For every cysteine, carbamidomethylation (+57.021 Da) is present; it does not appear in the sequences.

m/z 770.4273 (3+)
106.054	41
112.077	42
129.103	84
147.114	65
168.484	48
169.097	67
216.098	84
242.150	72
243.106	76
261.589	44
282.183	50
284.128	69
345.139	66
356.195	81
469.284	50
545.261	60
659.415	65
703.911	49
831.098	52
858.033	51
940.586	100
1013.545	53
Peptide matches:
1. SGAESLINQLLQDPALLQSLAK (good, 90%)
PTMs: none; Elemental formula: C101H173N27O34; Theoretical neutral mass: 2308.2638 Da; Precursor error: -1.6 ppm; Share of listed intensity explained: 60%; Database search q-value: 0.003; Protein's organism: Cupriavidus necator; Precursor neutral mass: 2308.260 Da
Peak annotations: y1-18 = 129.10, y1 = 147.11, b3 = 216.10, internal PAL = 282.18, internal DPA = 284.13, b4 = 345.14, internal INQ = 356.20, internal LINQ = 469.28, b6 = 545.26, y6 = 659.42, y9 = 940.59, b10 = 1013.55

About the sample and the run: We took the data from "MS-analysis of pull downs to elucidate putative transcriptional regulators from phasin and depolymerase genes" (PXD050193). Taxon: Cupriavidus necator H16. Experimental condition: strain: Re2058/pCB113 (derived from H16); material: promoter pull-down eluate from crude protein extract; medium: mineral salts medium with canola oil and urea; treatment: promoter DNA pull-down. enzyme=trypsin. MS used: Q Exactive HF. Charge deconvolution was applied to those fragments whose charge was readable.